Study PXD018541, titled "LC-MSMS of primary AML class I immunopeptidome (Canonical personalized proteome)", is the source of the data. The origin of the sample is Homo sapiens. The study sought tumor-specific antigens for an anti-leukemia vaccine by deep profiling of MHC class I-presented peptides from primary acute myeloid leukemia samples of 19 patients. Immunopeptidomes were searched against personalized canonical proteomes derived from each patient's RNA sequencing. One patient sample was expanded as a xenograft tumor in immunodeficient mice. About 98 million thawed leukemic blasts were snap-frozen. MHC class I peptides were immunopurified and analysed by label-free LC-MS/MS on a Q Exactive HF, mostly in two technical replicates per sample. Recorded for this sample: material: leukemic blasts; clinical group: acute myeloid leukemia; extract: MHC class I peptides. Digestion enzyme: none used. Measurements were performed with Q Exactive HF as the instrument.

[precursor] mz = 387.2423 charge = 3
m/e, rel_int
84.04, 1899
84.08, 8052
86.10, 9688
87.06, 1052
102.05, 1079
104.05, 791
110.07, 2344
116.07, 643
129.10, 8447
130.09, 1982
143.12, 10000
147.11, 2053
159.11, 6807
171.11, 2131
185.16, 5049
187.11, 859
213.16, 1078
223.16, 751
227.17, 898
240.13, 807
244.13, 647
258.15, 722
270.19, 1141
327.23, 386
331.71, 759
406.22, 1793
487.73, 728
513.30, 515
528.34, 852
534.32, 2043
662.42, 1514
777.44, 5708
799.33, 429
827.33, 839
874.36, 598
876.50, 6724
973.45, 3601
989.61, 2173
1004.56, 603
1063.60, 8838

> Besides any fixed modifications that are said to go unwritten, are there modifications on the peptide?
Nope.

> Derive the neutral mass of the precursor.
1158.705 Da, found by subtracting 1.00728 from the m/z and multiplying the difference by 3.

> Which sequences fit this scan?
AVIVDKKMQK (confidence 0.99)

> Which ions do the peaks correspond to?
a2 at 143.12; L/I immonium at 86.10; y1-H2O at 129.10; K-NH3 immonium at 84.08; y7 at 876.50; y6 at 777.44; y8 at 989.61; b2 at 171.11; y1 at 147.11; y4 at 534.32; y1-NH3 at 130.09; Q-NH3 immonium at 84.04; y3 at 406.22; y5 at 662.42; M immonium at 104.05; y5^2 at 331.71; y2-NH3 at 258.15; DK internal at 244.13

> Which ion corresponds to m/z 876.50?
m/z 876.50, ion y7, the last 7 residues (VDKKMQK), charge 1+.